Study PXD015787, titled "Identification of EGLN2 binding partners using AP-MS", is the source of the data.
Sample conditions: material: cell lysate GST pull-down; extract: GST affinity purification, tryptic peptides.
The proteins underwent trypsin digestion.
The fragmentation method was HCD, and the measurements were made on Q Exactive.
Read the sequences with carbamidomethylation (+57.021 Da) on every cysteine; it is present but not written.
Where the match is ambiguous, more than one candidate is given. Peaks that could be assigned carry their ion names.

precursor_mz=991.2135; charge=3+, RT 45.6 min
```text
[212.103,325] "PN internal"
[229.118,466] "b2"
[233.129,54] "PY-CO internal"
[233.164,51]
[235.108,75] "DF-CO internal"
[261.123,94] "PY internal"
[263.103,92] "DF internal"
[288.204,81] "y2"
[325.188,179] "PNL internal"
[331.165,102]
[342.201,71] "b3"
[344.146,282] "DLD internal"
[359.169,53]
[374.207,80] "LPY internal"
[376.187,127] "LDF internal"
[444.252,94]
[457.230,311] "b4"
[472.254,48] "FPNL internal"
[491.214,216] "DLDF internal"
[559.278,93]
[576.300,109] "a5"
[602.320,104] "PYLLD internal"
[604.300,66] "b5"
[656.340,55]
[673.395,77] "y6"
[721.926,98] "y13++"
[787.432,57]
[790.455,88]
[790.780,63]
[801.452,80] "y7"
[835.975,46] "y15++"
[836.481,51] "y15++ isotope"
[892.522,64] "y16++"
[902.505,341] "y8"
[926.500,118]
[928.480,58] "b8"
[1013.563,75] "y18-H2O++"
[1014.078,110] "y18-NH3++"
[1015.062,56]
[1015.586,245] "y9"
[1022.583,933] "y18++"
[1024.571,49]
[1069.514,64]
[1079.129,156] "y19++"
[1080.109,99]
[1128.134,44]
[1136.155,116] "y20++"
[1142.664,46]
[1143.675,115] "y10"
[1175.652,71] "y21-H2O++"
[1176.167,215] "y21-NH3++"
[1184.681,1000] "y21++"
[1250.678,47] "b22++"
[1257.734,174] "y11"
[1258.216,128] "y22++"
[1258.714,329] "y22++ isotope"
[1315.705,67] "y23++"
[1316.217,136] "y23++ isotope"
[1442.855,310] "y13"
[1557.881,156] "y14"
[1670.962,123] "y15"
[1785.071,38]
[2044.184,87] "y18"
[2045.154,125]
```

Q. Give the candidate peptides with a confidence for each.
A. LDLDFPNLPYLLDGKNKITQSNAILR - 0.99

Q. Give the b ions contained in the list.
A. b2, b3, b4, b5, b8 and b22.

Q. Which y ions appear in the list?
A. y2, y6, y7, y8, y9, y10, y11, y13, y14, y15, y16, y18, y19, y20, y21, y22 and y23.

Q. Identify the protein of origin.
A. Glutathione S-transferase Mu 3 (GSTM3, P21266), residues 57 to 82.